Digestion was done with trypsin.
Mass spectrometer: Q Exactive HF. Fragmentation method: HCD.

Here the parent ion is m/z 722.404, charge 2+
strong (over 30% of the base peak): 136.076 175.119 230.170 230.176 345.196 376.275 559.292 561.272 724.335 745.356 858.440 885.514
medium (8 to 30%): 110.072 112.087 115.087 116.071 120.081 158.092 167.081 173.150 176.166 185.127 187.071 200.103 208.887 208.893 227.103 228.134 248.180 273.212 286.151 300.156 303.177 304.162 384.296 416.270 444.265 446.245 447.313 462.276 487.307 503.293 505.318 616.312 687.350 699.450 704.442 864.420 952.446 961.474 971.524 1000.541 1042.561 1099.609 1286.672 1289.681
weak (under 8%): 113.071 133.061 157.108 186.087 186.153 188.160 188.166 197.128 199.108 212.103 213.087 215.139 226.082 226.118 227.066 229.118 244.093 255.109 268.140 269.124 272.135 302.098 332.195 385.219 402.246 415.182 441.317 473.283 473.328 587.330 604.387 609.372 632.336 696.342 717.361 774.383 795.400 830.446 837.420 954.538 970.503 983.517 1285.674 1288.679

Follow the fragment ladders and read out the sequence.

Since the precursor at m/z 722.404 has charge 2+, its neutral mass is 1442.793 Da.

y series read C-terminus first; origin at water plus a proton (19.018):
y1 175.119: +156.101 = R
y2 303.177: +128.058 = Q
y3 402.246: +99.069 = V
y4 473.283: +71.037 = A
y6 699.450: +226.167 = a gap consistent with L/I + L/I
y 885.514: +186.064 = tentatively W, or A + D, or E + G, order unknown
y 1000.541: +115.027 = a gap consistent with D
y 1099.609: +99.068 = V
Last y ion to whole peptide (MH+): 344.19 = D with the terminal +229.16

b ions in order from the N-terminus, measured from a proton (1.007):
b1 345.196: +344.189 = D with the terminal +229.16
b2 444.265: +99.069 = V
b3 559.292: +115.027 = a gap consistent with D
b4 616.312: +57.020 = G
b5 745.356: +129.044 = E
b6 858.440: +113.084 = L/I
b7 971.524: +113.084 = L/I
b8 1042.561: +71.037 = A
From the final b ion to the full peptide (MH+, water subtracted): 383.23 = unidentified residues

Combined: [TMT6plex]-DV[gap 115.027]GELLAVQR. These steps give only the mass of each gap. Leu and Ile weigh the same, so both are written L.

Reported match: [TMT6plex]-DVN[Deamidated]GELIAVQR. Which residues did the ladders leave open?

115.027: N[Deamidated], 115.027 by calculation
The peptide's calculated mass is 1442.793 Da.

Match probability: 0.99
Matched peaks: {"175.119": "y1 +R", "303.177": "y2 +Q", "402.246": "y3 +V", "473.283": "y4 +A", "699.450": "y6 +LI", "885.514": "y8 +GE", "1000.541": "y9 +N[Deamidated]", "1099.609": "y10 +V", "345.196": "b1 +[TMT6plex]-D", "444.265": "b2 +V", "559.292": "b3 +N[Deamidated]", "616.312": "b4 +G", "745.356": "b5 +E", "858.440": "b6 +L", "971.524": "b7 +I", "1042.561": "b8 +A", "157.108": "y1-H2O", "158.092": "y1-NH3", "286.151": "y2-NH3", "385.219": "y3-NH3", "983.517": "y9-NH3", "416.270": "a2", "717.361": "a5", "830.446": "a6", "300.156": "internal GEL", "302.098": "internal N[Deamidated]GE", "415.182": "internal N[Deamidated]GEL", "112.087": "imm. R-NH3", "230.170": "intact tag"}